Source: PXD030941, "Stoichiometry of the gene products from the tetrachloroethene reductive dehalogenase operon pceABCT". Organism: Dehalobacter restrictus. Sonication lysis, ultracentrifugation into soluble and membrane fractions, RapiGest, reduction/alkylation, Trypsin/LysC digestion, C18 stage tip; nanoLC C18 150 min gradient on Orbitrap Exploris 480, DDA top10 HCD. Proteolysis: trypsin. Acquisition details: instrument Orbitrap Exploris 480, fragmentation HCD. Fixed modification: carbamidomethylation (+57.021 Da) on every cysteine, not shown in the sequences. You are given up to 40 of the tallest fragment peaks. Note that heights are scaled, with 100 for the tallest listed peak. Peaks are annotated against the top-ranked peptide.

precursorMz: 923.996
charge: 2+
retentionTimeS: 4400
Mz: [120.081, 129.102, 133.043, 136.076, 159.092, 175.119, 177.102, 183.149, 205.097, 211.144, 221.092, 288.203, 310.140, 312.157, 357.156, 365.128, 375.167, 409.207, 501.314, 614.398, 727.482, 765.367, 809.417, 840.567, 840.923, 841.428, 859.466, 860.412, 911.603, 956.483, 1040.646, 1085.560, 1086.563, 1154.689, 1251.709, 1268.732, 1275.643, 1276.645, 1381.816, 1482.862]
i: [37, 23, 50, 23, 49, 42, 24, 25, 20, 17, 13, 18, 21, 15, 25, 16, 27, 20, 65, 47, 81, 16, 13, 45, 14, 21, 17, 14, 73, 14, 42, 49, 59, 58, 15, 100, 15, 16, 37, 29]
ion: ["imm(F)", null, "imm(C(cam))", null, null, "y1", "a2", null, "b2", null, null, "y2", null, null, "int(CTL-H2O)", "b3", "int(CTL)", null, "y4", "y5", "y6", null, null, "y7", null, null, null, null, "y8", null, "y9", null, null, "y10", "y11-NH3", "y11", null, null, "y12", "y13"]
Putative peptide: GFCTLNNEAILINVLR, 0.99
Modified residues: only the fixed ones
Calculated mass: 1845.9771 Da
Matched intensity: 65%
Bonds covered: 13 of 15
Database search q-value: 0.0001
Protein's organism: Dehalobacter restrictus
Neutral mass: 1845.977 Da
Order taken from the database: G1-F2, N13-V14